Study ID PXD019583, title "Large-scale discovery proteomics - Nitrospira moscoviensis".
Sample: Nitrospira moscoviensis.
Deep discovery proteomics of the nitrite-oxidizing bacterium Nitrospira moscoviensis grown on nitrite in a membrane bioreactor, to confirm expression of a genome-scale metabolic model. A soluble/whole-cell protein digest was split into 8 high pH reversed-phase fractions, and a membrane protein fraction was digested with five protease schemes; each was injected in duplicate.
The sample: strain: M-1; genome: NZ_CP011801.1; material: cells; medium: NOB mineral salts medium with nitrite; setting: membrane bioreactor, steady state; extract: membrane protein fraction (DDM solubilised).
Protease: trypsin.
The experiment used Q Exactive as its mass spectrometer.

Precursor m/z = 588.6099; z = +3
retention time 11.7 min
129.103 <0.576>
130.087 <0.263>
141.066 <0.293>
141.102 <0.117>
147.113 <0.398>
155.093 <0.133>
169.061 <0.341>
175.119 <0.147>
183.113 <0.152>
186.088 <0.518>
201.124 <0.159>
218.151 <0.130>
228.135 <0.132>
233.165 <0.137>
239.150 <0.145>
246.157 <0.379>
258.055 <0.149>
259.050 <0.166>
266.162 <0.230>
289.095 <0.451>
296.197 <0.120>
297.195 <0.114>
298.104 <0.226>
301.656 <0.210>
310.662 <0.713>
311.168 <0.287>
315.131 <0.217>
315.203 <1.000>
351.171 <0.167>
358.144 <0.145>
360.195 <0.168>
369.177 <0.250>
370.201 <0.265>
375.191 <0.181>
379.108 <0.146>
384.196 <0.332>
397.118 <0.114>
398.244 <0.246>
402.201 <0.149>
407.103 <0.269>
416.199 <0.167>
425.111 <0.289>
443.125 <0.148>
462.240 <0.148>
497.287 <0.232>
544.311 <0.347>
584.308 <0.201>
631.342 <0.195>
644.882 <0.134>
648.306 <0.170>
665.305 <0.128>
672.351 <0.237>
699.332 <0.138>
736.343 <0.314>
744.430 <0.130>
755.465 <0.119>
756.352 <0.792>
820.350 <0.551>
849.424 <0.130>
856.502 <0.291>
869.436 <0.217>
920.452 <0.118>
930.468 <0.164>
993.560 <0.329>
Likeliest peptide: HKPSSM[+15.9949]FLGDADM[+15.9949]PAK, secure, 99%
Elemental formula: C75H118N20O25S2; Theoretical neutral mass: 1762.8018 Da; Precursor mass error: +3.4 ppm; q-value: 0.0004; Neutral mass: 1762.808 Da
Peak labels:
129.10	y1-H2O
130.09	y1-NH3
147.11	y1
201.12	y2-NH3
218.15	y2
266.16	b2
297.20	y3-H2O
315.20	y3
398.24	y4-CH4SO
416.20	b7^2
462.24	y4
584.31	y6-CH4SO
648.31	y6
699.33	y7-CH4SO
756.35	y8-CH4SO
820.35	y8
869.44	y9-CH4SO
Apparently also in the isolation window: GAVTIATNM[+15.9949]AGR [z=2] - y1 175.12, b3 228.14, y6 665.31, y7 736.34, y8 849.42